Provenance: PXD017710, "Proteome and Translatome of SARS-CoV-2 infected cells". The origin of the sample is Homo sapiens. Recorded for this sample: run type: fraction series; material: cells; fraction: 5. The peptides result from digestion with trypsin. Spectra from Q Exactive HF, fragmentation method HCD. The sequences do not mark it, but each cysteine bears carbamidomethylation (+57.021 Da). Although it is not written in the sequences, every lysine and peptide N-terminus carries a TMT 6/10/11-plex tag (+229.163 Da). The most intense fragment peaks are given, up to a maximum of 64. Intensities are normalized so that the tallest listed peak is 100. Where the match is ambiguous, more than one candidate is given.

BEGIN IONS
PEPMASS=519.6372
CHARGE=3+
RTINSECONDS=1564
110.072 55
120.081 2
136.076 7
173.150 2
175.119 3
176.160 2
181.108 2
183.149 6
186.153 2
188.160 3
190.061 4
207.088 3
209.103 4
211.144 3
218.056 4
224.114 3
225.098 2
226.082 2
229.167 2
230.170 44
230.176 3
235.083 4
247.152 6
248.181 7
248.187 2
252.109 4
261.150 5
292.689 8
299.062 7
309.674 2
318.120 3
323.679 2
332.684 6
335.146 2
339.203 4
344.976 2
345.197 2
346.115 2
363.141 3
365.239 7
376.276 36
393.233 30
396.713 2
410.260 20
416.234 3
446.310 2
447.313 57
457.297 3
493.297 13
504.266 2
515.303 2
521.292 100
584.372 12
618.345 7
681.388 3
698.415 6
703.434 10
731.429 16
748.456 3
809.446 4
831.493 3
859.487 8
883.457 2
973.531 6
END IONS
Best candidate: YQPLQNHAK (99%)
Modified residues: only the fixed ones
Chemical formula: C65[13C]8H115N17[15N]2O18
Mass error: +1.4 ppm
Share of listed intensity explained: 78%
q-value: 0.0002
Organism: Homo sapiens
Neutral mass: 1555.890 Da
Order not shown by the fragments: none
Peaks accounted for:
y1	376.276
y2	447.313
y3	584.372
y3^2+	292.689
y4	698.415
b1	393.233
b2	521.292
b3	618.345
b4	731.429
b5	859.487
b6	973.531
y4-17	681.388
y5-17	809.446
b2-17	504.266
a1	365.239
a2	493.297
a4	703.434
a5	831.493
int(HA-28)	181.108
int(PL-28)	183.149
int(HA)	209.103
int(PL)	211.144
int(NH-28)	224.114
int(NH)	252.109
int(QPL)	339.203
imm(H)	110.072
imm(Y)	136.076
intact tag	230.170